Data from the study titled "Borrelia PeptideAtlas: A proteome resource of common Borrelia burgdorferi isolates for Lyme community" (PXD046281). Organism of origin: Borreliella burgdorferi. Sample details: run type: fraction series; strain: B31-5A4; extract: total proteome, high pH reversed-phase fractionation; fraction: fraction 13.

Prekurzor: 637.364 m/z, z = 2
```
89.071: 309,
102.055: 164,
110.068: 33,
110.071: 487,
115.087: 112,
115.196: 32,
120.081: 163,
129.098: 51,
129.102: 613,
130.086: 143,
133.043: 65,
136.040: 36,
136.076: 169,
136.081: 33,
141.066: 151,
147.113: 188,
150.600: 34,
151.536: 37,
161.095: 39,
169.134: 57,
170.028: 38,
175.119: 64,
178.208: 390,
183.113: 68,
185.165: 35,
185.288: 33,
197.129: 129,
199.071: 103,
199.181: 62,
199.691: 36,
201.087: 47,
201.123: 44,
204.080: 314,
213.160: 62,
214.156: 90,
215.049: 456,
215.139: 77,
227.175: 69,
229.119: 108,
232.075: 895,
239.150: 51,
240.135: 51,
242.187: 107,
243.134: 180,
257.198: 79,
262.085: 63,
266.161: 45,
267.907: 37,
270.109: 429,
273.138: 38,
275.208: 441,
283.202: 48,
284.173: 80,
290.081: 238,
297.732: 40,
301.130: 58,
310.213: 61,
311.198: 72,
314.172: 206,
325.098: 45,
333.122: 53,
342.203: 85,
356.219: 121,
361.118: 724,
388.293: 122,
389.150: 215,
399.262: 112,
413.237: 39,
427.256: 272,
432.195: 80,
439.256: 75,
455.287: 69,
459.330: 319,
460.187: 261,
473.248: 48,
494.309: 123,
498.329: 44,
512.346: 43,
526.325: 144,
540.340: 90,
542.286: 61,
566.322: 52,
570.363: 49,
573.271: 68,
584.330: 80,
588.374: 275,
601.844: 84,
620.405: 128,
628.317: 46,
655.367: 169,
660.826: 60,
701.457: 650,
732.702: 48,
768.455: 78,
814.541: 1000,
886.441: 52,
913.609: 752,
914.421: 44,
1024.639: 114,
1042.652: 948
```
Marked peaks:
ion	m/z
y1	147.113
y2	275.208
y3	388.293
y4	459.330
y5	588.374
y6	701.457
y7	814.541
y8	913.609
y9	1042.652
y10^2	601.844
b2	232.075
b3	361.118
b4	460.187
b5	573.271
b8	886.441
y1-H2O	129.102
y1-NH3	130.086
y2-H2O	257.198
y5-H2O	570.363
y7-NH3^2	399.262
y9-H2O	1024.639
a2	204.080
a3	333.122
a4	432.195
int. VI-CO	185.165
int. II-CO	199.181
int. EA	201.087
int. EV-CO	201.123
int. VI	213.160
int. IE-CO	215.139
int. II	227.175
int. EV	229.119
int. IK	242.187
int. IE	243.134
int. C(+57.02)E-CO	262.085
int. C(+57.02)E	290.081
int. IEA	314.172
int. EVI	342.203
int. IIE	356.219
int. C(+57.02)EV	389.150
int. IIEA	427.256
int. EVII	455.287
immonium E	102.055
immonium C(cam)	133.043
Sequence: AC(+57.02)EVIIEAIKK
Confidence: 0.99
PTMs: carbamidomethylation on C2
Formula: C56H100N14O17S
Calculated mass: 1272.7112 Da